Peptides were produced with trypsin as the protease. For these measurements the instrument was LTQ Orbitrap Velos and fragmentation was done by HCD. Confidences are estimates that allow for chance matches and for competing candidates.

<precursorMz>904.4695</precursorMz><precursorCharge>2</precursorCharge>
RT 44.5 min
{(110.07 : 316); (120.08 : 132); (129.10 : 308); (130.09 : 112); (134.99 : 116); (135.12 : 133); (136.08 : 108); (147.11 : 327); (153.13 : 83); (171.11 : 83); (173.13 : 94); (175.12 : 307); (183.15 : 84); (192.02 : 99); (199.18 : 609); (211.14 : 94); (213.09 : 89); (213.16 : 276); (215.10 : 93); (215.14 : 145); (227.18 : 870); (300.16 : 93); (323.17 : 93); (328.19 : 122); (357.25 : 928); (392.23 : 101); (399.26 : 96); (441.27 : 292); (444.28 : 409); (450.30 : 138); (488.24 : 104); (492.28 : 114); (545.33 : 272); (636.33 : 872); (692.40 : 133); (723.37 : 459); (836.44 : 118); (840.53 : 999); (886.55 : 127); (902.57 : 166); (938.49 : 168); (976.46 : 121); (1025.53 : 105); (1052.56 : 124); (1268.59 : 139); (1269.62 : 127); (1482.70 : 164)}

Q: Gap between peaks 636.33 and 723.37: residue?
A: The gap is 87.04, which matches serine (S), residue mass 87.03.

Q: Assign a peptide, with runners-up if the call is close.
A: LLVDVDESTLSPEEQK[Label:13C(6)] [99%]

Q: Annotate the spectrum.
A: 135.12 -> y1-H2O+; 153.13 -> y1+; 199.18 -> a2+; 227.18 -> b2+; 328.19 -> LVD internal; 392.23 -> y3-H2O+; 441.27 -> b4+; 636.33 -> y5+; 723.37 -> y6+; 836.44 -> y7+; 1268.59 -> y11+; 1482.70 -> y13+

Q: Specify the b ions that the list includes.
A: b2 and b4.

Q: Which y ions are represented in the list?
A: y1, y5, y6, y7, y11 and y13.

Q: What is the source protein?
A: Splicing factor 3B subunit 1 (Sf3b1, Q99NB9), residues 478 to 493.